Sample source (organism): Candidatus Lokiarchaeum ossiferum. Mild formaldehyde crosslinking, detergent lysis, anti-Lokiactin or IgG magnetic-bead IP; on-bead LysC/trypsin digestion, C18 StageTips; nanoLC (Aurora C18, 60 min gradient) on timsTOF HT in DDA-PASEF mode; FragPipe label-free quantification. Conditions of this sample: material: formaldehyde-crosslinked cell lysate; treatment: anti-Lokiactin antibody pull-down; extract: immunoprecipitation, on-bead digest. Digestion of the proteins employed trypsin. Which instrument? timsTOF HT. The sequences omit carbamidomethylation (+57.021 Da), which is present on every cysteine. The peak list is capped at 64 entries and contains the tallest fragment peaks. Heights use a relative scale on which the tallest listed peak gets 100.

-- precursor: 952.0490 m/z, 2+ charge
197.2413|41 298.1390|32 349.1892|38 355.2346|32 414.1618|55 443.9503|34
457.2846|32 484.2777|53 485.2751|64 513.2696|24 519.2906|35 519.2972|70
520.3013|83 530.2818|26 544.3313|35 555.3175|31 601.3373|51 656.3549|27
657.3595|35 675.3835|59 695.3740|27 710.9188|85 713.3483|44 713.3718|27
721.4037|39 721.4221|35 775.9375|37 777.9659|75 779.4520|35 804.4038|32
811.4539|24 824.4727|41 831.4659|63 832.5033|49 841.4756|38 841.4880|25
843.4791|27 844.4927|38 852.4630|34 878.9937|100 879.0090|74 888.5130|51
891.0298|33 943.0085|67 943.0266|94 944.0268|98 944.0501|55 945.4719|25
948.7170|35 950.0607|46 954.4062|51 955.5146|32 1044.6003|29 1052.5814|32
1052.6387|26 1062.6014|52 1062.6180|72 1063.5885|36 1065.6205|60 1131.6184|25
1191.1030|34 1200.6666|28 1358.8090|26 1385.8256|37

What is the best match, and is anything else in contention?
AAVIEAGTKPLPVHGIMAK
Certainty: firm, 99%

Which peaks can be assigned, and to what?
y3 = 349.1892, b4 = 355.2346, b5 = 484.2777, y5 = 519.2972, b6 = 555.3175, y6 = 656.3549, b8-H2O = 695.3740, b8 = 713.3718, b15++ = 721.4037, b16++ = 777.9659, y16++ = 831.4659, b9 = 841.4756, b17++ = 843.4791, y8 = 852.4630, b18++ = 878.9937, precursor-H2O++ = 943.0266, y10 = 1062.6180, b12-NH3 = 1131.6184